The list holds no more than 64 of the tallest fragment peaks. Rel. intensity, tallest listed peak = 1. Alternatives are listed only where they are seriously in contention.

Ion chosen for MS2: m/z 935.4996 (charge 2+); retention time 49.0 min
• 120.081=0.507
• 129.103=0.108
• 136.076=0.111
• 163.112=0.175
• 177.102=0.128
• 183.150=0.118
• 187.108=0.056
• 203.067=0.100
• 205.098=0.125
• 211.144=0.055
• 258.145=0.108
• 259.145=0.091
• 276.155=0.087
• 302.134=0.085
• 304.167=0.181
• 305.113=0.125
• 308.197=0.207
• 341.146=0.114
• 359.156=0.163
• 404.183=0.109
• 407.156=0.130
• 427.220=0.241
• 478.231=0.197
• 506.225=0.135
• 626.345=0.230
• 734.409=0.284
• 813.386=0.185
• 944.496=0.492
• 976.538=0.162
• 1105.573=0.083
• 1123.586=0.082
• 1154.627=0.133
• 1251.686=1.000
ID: SDVGFLPPLPTLDLEEK
P(correct): 99%
Competing matches: -
Mods: none
Calculated mass: 1868.9771 Da
Precursor error: +4.0 ppm
Bond coverage: 8 of 16
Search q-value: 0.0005
Source protein: Afamin (AFM, F7B3I5)
Location: 131-147
Organism: Equus caballus
Precursor neutral mass: 1868.985 Da
Stretches of unproven order: S1-D2, P8-L9, P10-E15, E16-K17
Peak annotations:
276.155	y2
944.496	y8
1154.627	y10
1251.686	y11
626.345	y11²⁺
203.067	b2
302.134	b3
359.156	b4
506.225	b5
129.103	y1-H2O
258.145	y2-H2O
341.146	b4-H2O
478.231	a5
177.102	GF-CO internal
183.150	LP-CO internal
205.098	GF internal
211.144	LP internal
304.167	VGF internal
308.197	LPP internal
427.220	PTLD internal
120.081	Imm-F

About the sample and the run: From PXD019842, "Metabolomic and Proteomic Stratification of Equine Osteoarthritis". The sample was taken from Equus caballus. Recorded for this sample: material: synovial fluid; extract: native (no depletion). Proteolysis: trypsin. Spectrometer: Q Exactive.